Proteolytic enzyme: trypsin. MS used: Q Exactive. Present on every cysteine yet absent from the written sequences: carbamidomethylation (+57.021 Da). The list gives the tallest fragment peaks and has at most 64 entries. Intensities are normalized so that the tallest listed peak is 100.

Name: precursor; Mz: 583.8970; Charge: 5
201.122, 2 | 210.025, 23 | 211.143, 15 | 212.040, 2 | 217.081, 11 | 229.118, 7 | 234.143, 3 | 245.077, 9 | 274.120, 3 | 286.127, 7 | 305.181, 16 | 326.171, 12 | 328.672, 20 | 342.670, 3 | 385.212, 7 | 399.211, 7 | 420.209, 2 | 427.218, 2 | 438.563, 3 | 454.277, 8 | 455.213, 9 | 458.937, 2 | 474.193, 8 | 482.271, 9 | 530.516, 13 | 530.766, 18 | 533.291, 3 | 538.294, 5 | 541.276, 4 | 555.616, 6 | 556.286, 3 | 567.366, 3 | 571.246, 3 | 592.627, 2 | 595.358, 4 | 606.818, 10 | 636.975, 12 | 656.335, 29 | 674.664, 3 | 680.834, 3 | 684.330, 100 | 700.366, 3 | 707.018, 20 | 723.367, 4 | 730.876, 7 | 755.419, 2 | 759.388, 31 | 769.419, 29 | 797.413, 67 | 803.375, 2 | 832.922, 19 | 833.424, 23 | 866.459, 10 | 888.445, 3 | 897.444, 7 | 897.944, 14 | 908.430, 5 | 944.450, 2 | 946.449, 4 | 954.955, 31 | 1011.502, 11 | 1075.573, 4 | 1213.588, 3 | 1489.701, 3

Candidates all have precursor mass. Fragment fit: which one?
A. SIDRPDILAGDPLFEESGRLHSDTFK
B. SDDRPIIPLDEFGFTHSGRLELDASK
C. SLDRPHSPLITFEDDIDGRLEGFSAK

Select B (SDDRPIIPLDEFGFTHSGRLELDASK). Tally of matched b and y ions: 7 for A, 25 for B and 2 for C.

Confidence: 99%
Marked peaks:
* 234.14 = y2 +SK
* 305.18 = y3 +A
* 420.21 = y4 +D
* 533.29 = y5 +L
* 1075.57 = y10
* 538.29 = y10(2+)
* 606.82 = y11(2+) +H
* 438.56 = y12(3+) +T
* 730.88 = y13(2+) +F
* 759.39 = y14(2+) +G
* 832.92 = y15(2+) +F
* 555.62 = y15(3+)
* 897.44 = y16(2+) +E
* 954.96 = y17(2+) +D
* 636.98 = y17(3+)
* 1011.50 = y18(2+) +L
* 674.66 = y18(3+)
* 707.02 = y19(3+) +P
* 474.19 = b4
* 571.25 = b5 +P
* 286.13 = b5(2+)
* 684.33 = b6 +I
* 342.67 = b6(2+)
* 797.41 = b7 +I
* 399.21 = b7(2+)
* 888.45 = y16-H2O(2+)
* 946.45 = y17-NH3(2+)
* 656.34 = a6
* 769.42 = a7
* 201.12 = internal LD-CO
* 211.14 = internal PI
* 217.08 = internal DE-CO
* 229.12 = internal LD
* 245.08 = internal DE
* 326.17 = internal PLD
* 455.21 = internal PLDE
* 482.27 = internal DRPI
* 833.42 = y15(2+) M+1
* 897.94 = y16(2+) M+1